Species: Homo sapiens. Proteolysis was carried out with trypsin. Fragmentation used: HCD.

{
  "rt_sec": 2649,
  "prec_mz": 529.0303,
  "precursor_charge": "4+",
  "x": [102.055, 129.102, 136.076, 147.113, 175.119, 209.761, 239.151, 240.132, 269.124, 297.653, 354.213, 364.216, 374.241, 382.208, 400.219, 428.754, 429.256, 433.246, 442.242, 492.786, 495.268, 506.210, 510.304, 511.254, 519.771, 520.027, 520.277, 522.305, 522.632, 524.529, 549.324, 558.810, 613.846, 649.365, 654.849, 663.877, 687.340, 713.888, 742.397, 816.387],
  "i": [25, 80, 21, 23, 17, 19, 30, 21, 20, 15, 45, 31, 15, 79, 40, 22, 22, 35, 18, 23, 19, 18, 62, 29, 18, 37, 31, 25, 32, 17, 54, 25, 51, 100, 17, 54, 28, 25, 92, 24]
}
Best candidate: RSPTSTGEAELKEERLPGR (confidence 99%)
Modifications: none
Chemical formula: C87H149N29O32
Calculated mass: 2112.0923 Da
Share of listed intensity explained: 41%
Protein's organism: Homo sapiens
Precursor neutral mass: 2112.092 Da
Order not fixed by the main ion series: R1-T4, S5-T6, K12-E13, E14-G18
Marked peaks: 175.12 y(1) +R, 364.22 y(6)++, 492.79 y(8)++ +KE, 549.32 y(9)++ +L, 613.85 y(10)++ +E, 649.37 y(11)++ +A, 433.25 y(11)+++, 713.89 y(12)++ +E, 742.40 y(13)++ +G, 495.27 y(13)+++, 442.24 b(4), 687.34 b(7) +STG, 816.39 b(8) +E, 524.53 precursor-H2O++++, 102.06 E immonium